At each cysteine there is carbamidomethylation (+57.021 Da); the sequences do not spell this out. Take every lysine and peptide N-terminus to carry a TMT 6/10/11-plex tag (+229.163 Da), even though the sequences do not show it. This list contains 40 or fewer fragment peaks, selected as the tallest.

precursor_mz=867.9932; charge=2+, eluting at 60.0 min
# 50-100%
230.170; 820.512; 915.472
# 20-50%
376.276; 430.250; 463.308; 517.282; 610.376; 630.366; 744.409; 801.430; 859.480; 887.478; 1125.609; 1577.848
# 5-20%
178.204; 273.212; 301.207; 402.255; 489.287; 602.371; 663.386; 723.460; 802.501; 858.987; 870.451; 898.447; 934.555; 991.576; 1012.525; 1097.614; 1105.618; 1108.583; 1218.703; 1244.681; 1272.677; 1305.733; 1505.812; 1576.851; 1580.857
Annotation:
  376.276 y1
  463.308 y2
  610.376 y3
  723.460 y4
  820.512 y5
  934.555 y6
  991.576 y7
  1105.618 y8
  1218.703 y9
  1305.733 y10
  301.207 b1
  430.250 b2
  517.282 b3
  630.366 b4
  744.409 b5
  801.430 b6
  915.472 b7
  1012.525 b8
  1125.609 b9
  1272.677 b10
  802.501 y5-H2O
  898.447 b7-NH3
  1108.583 b9-NH3
  273.212 a1
  402.255 a2
  489.287 a3
  602.371 a4
  887.478 a7
  1097.614 a9
  1244.681 a10
  858.987 precursor-H2O^2
  859.480 precursor-NH3^2
  230.170 intact tag
Shortlist: {"AESLNGNPLFSK": "high"}
Modified residues: only the fixed ones
Formula: C72[13C]8H129N17[15N]2O23
Calculated monoisotopic mass: 1733.9718 Da
Error: +0.0 ppm
Explained intensity: 89%
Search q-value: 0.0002
From protein: Ferrochelatase, mitochondrial (Fech, P22315)
Residues: 367-378
Organism: Mus musculus
Measured neutral mass: 1733.972 Da

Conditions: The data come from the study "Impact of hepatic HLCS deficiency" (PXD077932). Sample: Mus musculus. Recorded for this sample: run type: fraction series; material: liver; genotype: Hlcs floxed; time: 24 h fasted; tmt mix: eGFP-injected control and iCre-injected Hlcs liver knockout; fraction: 10. Proteolysis was carried out with trypsin. Acquired on Orbitrap Fusion Lumos with HCD.